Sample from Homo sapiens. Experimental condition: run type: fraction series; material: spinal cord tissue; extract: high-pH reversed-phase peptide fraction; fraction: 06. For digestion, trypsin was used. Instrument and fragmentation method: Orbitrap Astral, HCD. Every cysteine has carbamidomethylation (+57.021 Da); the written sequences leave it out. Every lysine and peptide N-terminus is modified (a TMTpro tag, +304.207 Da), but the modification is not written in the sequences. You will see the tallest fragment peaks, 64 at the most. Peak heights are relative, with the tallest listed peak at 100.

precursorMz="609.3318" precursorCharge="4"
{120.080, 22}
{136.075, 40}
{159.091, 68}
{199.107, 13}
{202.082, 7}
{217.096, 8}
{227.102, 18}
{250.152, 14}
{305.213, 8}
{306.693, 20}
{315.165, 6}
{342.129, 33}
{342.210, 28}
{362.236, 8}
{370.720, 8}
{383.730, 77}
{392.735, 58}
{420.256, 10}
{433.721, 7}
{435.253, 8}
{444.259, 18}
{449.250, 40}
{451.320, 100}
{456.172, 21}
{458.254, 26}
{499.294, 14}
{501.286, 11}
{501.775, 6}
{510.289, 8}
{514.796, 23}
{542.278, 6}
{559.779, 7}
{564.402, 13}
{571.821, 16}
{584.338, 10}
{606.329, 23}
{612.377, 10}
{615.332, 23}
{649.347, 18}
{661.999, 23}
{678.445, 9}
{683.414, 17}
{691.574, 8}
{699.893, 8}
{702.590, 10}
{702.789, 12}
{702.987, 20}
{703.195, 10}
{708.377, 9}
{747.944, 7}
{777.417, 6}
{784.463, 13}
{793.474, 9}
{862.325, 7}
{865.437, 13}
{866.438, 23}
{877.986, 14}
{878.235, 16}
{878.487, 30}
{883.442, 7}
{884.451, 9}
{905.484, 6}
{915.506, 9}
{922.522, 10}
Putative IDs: {"GHLATMLNSWPEDNIK": "99%"}
Error: +0.4 ppm
Intensity explained: 67%
Bond coverage: 15 of 15
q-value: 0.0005
Source protein: NADP-dependent malic enzyme, mitochondrial (ME3, Q16798)
Taxon: Homo sapiens
Observed mass: 2433.298 Da
Order not shown by the fragments: none
Peak labels:
| m/z | ion |
|---|---|
| 451.320 | y1+ |
| 383.730 | b5-H2O++ |
| 159.091 | imm W |
| 392.735 | b5++ |
| 449.250 | b6-H2O++ |
| 342.129 | int PED |
| 342.210 | b4++ |
| 458.254 | b6++ |
| 514.796 | b7++ |
| 615.332 | b9++ |
| 606.329 | b9-H2O++ |
| 456.172 | int PEDN |
| 306.693 | b3++ |
| 227.102 | int PE |
| 683.414 | b4+ |
| 571.821 | b8++ |
| 499.294 | b2+ |
| 250.152 | b2++ |
| 564.402 | y2+ |
| 199.107 | int PE-CO |
| 784.463 | b5+ |
| 501.286 | y6-H2O++ |
| 922.522 | y5+ |
| 612.377 | b3+ |
| 678.445 | y3+ |
| 915.506 | b6+ |
| 708.377 | b10++ |
| 793.474 | y4+ |
| 305.213 | tag ion |
| 362.236 | b1+ |
| 510.289 | y6++ |
| 202.082 | int NS |
| 501.775 | y6-NH3++ |
| 905.484 | y5-NH3+ |
| 315.165 | int LNS |